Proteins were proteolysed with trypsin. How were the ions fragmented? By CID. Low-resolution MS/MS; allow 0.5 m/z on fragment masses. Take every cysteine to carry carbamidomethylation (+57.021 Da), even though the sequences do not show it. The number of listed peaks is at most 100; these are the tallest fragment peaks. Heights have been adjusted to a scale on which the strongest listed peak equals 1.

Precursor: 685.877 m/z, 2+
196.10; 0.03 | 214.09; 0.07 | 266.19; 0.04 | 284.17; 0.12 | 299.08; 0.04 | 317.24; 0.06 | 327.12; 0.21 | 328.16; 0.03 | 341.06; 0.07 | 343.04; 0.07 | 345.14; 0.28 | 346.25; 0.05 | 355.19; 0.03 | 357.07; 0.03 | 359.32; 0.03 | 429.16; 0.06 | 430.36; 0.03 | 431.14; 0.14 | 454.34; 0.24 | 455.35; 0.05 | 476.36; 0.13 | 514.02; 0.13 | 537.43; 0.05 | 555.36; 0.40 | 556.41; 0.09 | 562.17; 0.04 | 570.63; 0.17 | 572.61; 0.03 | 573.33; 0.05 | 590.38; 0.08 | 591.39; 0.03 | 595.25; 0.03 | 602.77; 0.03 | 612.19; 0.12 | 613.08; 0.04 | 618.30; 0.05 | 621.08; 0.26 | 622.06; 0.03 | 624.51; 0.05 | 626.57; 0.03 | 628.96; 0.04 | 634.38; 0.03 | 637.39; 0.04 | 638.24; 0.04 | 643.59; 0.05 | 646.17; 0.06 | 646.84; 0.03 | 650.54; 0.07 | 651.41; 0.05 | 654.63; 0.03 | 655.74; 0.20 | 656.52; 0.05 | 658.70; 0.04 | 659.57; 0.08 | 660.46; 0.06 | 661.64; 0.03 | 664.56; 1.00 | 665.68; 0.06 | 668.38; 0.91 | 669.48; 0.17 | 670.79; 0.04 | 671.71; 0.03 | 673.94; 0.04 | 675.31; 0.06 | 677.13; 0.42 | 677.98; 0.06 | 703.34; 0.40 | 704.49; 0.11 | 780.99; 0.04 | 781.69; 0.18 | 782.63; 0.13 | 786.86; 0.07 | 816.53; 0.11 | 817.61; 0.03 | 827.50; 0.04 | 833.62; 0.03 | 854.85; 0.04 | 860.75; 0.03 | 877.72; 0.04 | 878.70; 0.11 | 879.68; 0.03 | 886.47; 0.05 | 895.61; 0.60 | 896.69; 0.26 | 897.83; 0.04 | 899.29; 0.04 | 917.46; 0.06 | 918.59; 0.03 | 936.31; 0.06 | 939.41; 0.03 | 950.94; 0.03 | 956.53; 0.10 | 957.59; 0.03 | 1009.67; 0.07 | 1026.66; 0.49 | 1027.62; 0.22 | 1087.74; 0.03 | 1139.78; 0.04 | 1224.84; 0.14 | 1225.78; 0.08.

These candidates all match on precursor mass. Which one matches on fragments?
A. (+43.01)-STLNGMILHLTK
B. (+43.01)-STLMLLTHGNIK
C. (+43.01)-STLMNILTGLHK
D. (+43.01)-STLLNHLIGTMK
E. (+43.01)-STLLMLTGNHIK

Choice C ((+43.01)-STLMNILTGLHK).

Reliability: high
Explained peaks: 214.09 b2-H2O, 266.19 y2-H2O, 284.17 y2, 317.24 a3, 327.12 b3-H2O, 345.14 b3, 454.34 y4, 455.35 y4 isotope, 476.36 b4, 514.02 y9++, 537.43 y5-H2O, 555.36 y5, 556.41 y5 isotope, 570.63 y10++, 573.33 b5-NH3, 590.38 b5, 591.39 b5 isotope, 621.08 y11++, 650.54 y6-H2O, 668.38 y6, 669.48 y6 isotope, 677.13 p-H2O++, 703.34 b6, 704.49 b6 isotope, 781.69 y7, 816.53 b7, 817.61 b7 isotope, 878.70 y8-NH3, 879.68 y8-NH3 isotope, 895.61 y8, 896.69 y8 isotope, 917.46 b8, 918.59 b8 isotope, 956.53 b9-H2O, 1009.67 y9-NH3, 1026.66 y9, 1027.62 y9 isotope, 1087.74 b10, 1139.78 y10, 1224.84 b11, 1225.78 b11 isotope